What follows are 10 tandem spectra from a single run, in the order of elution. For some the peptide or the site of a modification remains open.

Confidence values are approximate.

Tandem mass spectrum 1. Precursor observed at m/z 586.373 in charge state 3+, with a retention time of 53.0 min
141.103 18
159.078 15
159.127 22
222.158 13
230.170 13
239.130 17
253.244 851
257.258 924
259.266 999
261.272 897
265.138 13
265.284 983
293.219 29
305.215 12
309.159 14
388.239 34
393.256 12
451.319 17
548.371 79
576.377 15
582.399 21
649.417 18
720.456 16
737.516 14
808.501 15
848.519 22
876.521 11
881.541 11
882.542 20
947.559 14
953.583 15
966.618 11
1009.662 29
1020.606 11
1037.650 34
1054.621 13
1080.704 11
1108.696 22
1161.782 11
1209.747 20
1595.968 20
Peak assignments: y2 at 548.371; b5 at 1037.650; a5 at 1009.662; b6 at 1108.696; y6 at 848.519; b7 at 1209.747; y3 at 649.417; y1 at 451.319; y4 at 720.456; b1 at 737.516; tag ion at 305.215; y8 at 1020.606; a6 at 1080.704; b4 at 966.618
Best match: [+304.2071]-K[+304.2071]ATGAATPK[+304.2071]
ID confidence: fairly confident, 90%

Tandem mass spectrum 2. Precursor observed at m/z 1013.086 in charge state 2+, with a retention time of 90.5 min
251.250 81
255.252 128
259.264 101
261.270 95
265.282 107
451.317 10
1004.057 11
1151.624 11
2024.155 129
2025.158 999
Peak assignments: precursor at 2025.158; y10 at 1151.624; y1 at 451.317
Best match: [+304.2071]-QLQSISQAAASGGAK[+304.2071]
ID confidence: tentative, 60%

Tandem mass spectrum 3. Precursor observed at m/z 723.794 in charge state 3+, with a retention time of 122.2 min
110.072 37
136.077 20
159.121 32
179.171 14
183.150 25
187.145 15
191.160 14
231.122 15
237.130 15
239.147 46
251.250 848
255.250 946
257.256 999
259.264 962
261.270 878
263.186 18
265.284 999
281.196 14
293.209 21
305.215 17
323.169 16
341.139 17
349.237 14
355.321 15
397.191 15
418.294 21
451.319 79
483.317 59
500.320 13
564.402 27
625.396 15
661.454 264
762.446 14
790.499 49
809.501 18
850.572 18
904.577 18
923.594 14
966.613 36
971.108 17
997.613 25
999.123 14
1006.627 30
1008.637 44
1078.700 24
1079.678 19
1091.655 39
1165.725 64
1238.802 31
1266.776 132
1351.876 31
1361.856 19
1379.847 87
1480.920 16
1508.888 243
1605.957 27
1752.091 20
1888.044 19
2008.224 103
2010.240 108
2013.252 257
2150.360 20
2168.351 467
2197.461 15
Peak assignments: y3 at 661.454; b8 at 1508.888; b6 at 1266.776; b7 at 1379.847; y1 at 451.319; b5 at 1165.725; b3^2+ at 483.317; y4 at 790.499; y7 at 1091.655; a7 at 1351.876; y2 at 564.402; b9 at 1605.957; b4 at 1078.700; b1 at 418.294; y10 at 1752.091; b7-H2O at 1361.856; a8 at 1480.920; b6-NH3^2+ at 625.396
Best match: [+304.2071]-LK[+304.2071]DISTLEPLK[+304.2071]
ID confidence: tentative, 45%
Lower-ranked matches: [+304.2071]-IK[+304.2071]DLSTIEPLK[+304.2071], tentative, 45%
These differ only by I and L, which have the same mass.

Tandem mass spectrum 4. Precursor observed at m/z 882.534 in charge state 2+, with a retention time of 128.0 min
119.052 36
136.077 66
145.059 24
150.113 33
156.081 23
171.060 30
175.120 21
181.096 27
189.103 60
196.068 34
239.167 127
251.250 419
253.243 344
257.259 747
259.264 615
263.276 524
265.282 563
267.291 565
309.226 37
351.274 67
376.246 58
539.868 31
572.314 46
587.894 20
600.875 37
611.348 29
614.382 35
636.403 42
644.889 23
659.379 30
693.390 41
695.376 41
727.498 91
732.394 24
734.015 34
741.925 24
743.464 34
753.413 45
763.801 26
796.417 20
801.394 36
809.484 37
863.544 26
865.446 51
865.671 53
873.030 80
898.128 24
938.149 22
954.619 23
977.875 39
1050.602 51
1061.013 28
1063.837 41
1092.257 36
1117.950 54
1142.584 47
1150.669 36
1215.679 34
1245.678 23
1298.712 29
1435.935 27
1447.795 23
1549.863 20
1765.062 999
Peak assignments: imm. Y at 136.077; b1 at 376.246; b3 at 636.403; b9 at 1150.669; y2 at 614.382
Best match: [+304.2071]-ALFSSGAVLYK[+304.2071]
ID confidence: fairly confident, 85%

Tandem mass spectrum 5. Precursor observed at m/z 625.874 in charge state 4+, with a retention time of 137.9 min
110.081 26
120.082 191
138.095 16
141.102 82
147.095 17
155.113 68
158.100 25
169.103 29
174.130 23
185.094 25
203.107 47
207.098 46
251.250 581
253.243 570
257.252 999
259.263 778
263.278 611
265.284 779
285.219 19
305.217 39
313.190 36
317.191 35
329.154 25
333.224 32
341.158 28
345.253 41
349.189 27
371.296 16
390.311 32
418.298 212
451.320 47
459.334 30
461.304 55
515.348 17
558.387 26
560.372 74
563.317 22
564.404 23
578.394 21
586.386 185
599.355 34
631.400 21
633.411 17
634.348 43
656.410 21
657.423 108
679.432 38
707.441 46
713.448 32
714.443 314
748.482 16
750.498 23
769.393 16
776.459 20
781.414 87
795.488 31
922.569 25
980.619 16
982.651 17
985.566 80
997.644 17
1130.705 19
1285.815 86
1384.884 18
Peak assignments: b5 at 714.443; b1 at 418.298; b3 at 586.386; b4 at 657.423; y6 at 1285.815; b8 at 985.566; y1 at 451.320; a3 at 558.387; y7 at 1384.884; b2 at 515.348
Best match: [+304.2071]-LPAAGVGDMVMATVK[+304.2071]K[+304.2071]
ID confidence: confident, 99%

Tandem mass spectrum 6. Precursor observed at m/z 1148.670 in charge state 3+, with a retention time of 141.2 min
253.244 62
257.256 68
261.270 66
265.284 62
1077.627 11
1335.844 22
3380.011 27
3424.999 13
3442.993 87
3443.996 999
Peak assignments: precursor at 3443.996; b7 at 1335.844; b15^2+ at 1077.627
Best match: [+304.2071]-VETGVLK[+304.2071]PGM[+15.9949]VVTFAPVNVTTEVK[+304.2071]
ID confidence: tentative, 60%

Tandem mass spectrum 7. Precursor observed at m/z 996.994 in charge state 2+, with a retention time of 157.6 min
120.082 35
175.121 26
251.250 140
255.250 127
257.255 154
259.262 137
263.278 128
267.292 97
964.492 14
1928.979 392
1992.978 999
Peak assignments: precursor at 1992.978; imm. F at 120.082; y1 at 175.121
Best match: [+304.2071]-M[+15.9949]GIMNSFVNDIFER
ID confidence: doubtful, 35%
Lower-ranked matches: [+304.2071]-MGIM[+15.9949]NSFVNDIFER, doubtful, 25%
The doubt is over which residue is modified.

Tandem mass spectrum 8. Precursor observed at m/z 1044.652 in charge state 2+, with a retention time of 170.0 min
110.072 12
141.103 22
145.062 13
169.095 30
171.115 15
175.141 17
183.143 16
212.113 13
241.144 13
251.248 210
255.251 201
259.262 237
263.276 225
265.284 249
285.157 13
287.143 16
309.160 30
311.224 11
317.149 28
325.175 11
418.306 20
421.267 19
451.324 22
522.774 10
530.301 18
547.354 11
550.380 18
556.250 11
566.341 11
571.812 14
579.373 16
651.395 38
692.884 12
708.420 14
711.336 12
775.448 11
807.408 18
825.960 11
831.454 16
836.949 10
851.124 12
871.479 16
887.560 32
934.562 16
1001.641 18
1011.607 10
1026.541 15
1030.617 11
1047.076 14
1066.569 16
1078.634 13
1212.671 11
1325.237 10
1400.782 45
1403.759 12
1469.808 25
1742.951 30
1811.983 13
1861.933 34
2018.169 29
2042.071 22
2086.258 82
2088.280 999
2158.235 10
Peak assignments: b5 at 887.560; y1 at 451.324; b1 at 418.306; y3 at 579.373; y4 at 708.420
Best match: [+304.2071]-IQLLDLPGIIEGAK[+304.2071]
ID confidence: fairly confident, 90%

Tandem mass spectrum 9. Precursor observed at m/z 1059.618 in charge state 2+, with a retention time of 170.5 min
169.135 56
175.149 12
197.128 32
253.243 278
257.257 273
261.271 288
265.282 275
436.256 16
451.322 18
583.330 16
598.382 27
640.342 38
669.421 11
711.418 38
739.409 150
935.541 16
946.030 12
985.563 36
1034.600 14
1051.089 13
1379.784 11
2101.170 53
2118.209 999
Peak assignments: precursor at 2118.209; b4 at 739.409; b3 at 640.342; a4 at 711.418; y6 at 985.563; y2 at 598.382; y1 at 451.322; b2 at 583.330; b1 at 436.256; b6 at 935.541; b7 at 1034.600; precursor-NH3^2+ at 1051.089; y3 at 669.421; y10 at 1379.784
Best match: [+304.2071]-MFGVPVVVAMNAFK[+304.2071]
ID confidence: fairly confident, 90%

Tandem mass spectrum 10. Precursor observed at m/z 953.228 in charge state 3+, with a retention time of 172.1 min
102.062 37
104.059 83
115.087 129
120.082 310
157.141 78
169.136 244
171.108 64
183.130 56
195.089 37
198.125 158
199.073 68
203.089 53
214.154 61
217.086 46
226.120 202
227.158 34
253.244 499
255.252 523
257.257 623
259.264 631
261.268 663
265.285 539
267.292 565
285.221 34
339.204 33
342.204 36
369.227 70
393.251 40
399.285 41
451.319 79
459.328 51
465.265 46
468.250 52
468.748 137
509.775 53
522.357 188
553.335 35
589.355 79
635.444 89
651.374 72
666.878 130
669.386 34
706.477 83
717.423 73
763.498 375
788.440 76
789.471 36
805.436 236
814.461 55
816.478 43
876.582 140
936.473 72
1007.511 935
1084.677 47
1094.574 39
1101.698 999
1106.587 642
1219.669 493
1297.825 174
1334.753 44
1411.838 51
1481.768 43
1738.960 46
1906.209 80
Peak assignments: y8 at 1101.698; b7 at 1007.511; b8 at 1106.587; b9 at 1219.669; y5 at 763.498; b5 at 805.436; y2 at 522.357; y10 at 1297.825; y6 at 876.582; y3 at 635.444; y4 at 706.477; y1 at 451.319; b3 at 589.355; b6 at 936.473; y8-NH3 at 1084.677; b14-H2O at 1738.960; internal LID at 342.204; internal PQI at 339.204
Best match: [+304.2071]-GQVSEMAVLLIDPVPQIGALAK[+304.2071]
ID confidence: confident, 99%

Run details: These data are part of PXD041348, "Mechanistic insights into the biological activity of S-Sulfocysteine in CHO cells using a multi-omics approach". organism=Cricetulus griseus. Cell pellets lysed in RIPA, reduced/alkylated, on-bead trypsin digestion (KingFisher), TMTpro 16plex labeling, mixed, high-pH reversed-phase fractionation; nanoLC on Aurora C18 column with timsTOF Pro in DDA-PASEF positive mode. Conditions of this sample: run type: fraction series; strain: CHO-K1 GS; material: cells; extract: tryptic peptides, high pH reversed-phase fraction; fraction: fraction 4. Protease: trypsin. Instrument = timsTOF Pro.